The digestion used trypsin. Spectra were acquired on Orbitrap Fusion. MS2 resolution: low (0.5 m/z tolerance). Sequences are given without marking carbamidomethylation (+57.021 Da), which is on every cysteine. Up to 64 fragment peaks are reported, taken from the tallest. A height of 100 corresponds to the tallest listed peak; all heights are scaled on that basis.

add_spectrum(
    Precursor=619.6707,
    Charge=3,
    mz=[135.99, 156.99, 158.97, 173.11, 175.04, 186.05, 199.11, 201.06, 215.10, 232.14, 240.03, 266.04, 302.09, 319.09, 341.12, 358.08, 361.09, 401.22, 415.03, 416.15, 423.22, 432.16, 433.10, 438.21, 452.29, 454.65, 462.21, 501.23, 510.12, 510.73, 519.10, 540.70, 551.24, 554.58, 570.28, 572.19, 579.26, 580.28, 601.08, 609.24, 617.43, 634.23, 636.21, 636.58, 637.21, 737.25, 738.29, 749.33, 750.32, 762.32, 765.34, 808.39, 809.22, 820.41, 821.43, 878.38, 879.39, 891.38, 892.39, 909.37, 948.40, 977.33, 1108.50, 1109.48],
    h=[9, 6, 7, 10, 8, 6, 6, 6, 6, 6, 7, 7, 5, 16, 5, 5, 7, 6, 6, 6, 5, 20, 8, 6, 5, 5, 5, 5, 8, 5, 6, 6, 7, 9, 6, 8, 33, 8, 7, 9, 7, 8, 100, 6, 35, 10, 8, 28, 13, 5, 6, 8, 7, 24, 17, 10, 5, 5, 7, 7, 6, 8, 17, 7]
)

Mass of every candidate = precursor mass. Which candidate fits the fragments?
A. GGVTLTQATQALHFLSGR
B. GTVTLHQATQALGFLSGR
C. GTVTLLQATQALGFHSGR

The answer is GTVTLHQATQALGFLSGR, option B. The counts of b and y ions that match are 7 for A, 17 for B and 8 for C.

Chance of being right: 0.99
Ions assigned:
175.04	y1
232.14	y2
319.09	y3
432.16	y4
579.26	y5
636.21	y6
749.33	y7
820.41	y8
948.40	y9
158.97	b2
609.24	b6
737.25	b7
808.39	b8
909.37	b9
519.10	b10²⁺
1108.50	b11
554.58	b11²⁺
156.99	y1-H2O
302.09	y3-NH3
240.03	b3-H2O
341.12	b4-H2O
433.10	y4 iso1
580.28	y5 iso1
750.32	y7 iso1
1109.48	b11 iso1